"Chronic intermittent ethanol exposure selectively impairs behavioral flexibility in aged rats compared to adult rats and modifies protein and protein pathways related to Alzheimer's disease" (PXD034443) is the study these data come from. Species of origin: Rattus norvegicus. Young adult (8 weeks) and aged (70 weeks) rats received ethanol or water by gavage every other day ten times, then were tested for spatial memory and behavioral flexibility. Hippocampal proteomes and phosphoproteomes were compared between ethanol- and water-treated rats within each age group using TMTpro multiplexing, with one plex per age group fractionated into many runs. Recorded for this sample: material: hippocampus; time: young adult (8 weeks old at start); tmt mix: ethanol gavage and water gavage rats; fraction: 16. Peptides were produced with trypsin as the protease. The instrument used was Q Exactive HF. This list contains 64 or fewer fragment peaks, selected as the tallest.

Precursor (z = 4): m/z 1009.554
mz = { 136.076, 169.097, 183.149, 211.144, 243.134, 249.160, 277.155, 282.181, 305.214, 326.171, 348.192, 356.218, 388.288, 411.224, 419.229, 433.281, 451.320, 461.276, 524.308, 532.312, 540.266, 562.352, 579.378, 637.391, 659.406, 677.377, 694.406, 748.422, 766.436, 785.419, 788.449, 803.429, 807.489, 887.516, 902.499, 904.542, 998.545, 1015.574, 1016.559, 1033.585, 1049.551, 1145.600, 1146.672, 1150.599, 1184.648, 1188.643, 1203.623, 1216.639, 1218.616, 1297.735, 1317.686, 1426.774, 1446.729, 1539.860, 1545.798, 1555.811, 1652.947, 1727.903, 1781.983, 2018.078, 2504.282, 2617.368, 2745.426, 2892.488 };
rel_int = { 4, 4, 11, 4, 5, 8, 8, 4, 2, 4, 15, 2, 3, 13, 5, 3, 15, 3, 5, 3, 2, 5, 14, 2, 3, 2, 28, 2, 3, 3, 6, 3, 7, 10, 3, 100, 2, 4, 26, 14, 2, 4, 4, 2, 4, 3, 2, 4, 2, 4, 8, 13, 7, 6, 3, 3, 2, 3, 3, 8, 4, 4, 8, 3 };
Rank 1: YIAIASTTVETAEPEK[TMTpro]EVEPALELLEPIDQK[TMTpro] (0.90)
Explained intensity: 76% | Cleavages seen: 13 of 30 | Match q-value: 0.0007 | Protein: Rab GDP dissociation inhibitor alpha (Gdi1, P50398) | Position in protein: 349-379 | Species: Rattus norvegicus | Neutral mass: 4034.187 Da | Residues the ladder does not order: Y1-I2, S6-E10, A12-L24
Peak assignments:
904.542,y5
694.406,y3
1016.559,y6-NH3
451.320,y1
348.192,b3
579.378,y2
1033.585,y6
411.224,internal EPAL
183.149,internal PI-CO
887.516,y5-NH3
277.155,b2
249.160,a2
807.489,y4
788.449,internal EPEK[TMTpro]
524.308,internal PALEL
562.352,y2-NH3
243.134,internal LE
282.181,internal PAL
169.097,internal PA
136.076,imm Y
1146.672,y7
326.171,internal VEP
211.144,internal PI
1015.574,y6-H2O
1781.983,y13-NH3
803.429,b8-H2O
902.499,b9-H2O
433.281,a4
461.276,b4
532.312,b5
659.406,internal PEK[TMTpro]
1203.623,b12-H2O
677.377,y3-NH3
305.214,intact tag
356.218,internal LEL
1049.551,b10
1652.947,y12-NH3
637.391,internal PALELL
1150.599,b11